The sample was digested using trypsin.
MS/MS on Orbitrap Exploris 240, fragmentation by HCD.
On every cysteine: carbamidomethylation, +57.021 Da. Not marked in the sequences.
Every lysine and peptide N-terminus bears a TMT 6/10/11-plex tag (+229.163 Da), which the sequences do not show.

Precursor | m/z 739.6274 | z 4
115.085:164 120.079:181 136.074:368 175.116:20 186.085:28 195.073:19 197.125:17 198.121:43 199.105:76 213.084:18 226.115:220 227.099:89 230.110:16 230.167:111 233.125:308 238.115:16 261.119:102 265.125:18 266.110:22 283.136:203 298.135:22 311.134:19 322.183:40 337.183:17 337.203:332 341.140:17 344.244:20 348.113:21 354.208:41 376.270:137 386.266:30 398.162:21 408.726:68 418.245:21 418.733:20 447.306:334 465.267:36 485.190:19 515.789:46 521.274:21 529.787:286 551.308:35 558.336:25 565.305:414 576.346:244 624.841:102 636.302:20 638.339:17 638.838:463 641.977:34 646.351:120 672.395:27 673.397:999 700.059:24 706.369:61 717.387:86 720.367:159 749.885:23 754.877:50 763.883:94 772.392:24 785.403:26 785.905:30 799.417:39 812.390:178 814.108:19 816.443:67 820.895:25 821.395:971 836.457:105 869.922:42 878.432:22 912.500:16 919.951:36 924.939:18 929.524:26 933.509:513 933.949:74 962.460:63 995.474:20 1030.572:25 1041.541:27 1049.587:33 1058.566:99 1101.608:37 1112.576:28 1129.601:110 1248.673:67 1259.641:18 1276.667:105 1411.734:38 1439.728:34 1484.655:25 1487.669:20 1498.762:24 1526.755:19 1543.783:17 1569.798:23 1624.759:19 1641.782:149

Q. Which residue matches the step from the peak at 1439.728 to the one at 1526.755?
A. Gap 87.027: serine (S), residue mass 87.032.

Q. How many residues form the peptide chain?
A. 22 residues.

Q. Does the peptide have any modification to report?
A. No, there is none to report.

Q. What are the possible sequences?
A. RGPFELEAFYSDPQGVPYPEAK
Confidence: 99%

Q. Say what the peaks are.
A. imm(F) 120.08 | imm(Y) 136.07 | int QG 186.09 | int VP 197.13 | int PQ-CO 198.12 | int PE-CO 199.11 | int DP 213.08 | int PQ 226.12 | int PE 227.10 | intact tag 230.17 | int PY-CO 233.13 | int PY 261.12 | int PQG 283.14 | int PEA 298.14 | int FY 311.13 | y4++ 337.20 | int DPQ 341.14 | y1+ 376.27 | b1+ 386.27 | int FYS 398.16 | b5++ 408.73 | y5++ 418.73 | y2+ 447.31 | b6++ 465.27 | b7-NH3++ 521.27 | b7++ 529.79 | y3-H2O+ 558.34 | b8++ 565.31 | y3+ 576.35 | b9++ 638.84 | y4+ 673.40 | y11-H2O++ 706.37 | b10++ 720.37 | y12-H2O++ 749.89 | b11-H2O++ 754.88 | b11++ 763.88 | b5-NH3+ 799.42 | b12-H2O++ 812.39 | b5+ 816.44 | b12++ 821.40 | y5+ 836.46 | b13++ 869.92 | b6-NH3+ 912.50 | b14-H2O++ 924.94 | b6+ 929.52 | y6+ 933.51 | b14++ 933.95 | b15++ 962.46 | a7+ 1030.57 | b7-NH3+ 1041.54 | b7+ 1058.57 | a8+ 1101.61 | b8-NH3+ 1112.58 | b8+ 1129.60 | a9+ 1248.67 | b9-NH3+ 1259.64 | b9+ 1276.67 | a10+ 1411.73 | b10+ 1439.73 | y12-H2O+ 1498.76 | b11+ 1526.76 | b12-NH3+ 1624.76 | b12+ 1641.78

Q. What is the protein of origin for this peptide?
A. Heat shock protein 105 kDa (Hsph1, Q61699), residues 437 to 458.